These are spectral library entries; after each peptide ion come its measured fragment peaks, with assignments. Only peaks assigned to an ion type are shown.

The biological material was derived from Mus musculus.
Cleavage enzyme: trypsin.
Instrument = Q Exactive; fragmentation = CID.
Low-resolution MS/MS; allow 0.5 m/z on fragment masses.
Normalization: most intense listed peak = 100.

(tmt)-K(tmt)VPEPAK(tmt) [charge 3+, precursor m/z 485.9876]
294.28(37%) = b1(2+)
343.76(29%) = b2(2+)
376.40(28%) = y1
429.40(4%) = y2-H2O
447.45(9%) = y2
456.99(100%) = b4(2+)
505.59(6%) = b5(2+)
544.45(69%) = y3
545.47(17%) = y3 iso1
587.52(11%) = b1
673.50(4%) = y4
686.60(10%) = b2
770.56(34%) = y5
771.56(10%) = y5 iso1
912.73(5%) = b4
Certainty: confident

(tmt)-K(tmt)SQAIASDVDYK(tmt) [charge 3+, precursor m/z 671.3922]
376.31(12%) = y1
401.84(22%) = b3(2+)
437.37(40%) = b4(2+)
493.91(44%) = b5(2+)
529.42(33%) = b6(2+)
539.34(59%) = y2
540.33(12%) = y2 iso1
572.98(12%) = b7(2+)
587.37(5%) = b1
630.49(100%) = b8(2+)
737.60(70%) = b10(2+)
753.41(21%) = y4
754.41(6%) = y4 iso1
868.43(8%) = y5
873.56(4%) = b4
955.51(13%) = y6
956.47(6%) = y6 iso1
1026.54(12%) = y7
1027.52(6%) = y7 iso1
Certainty: confident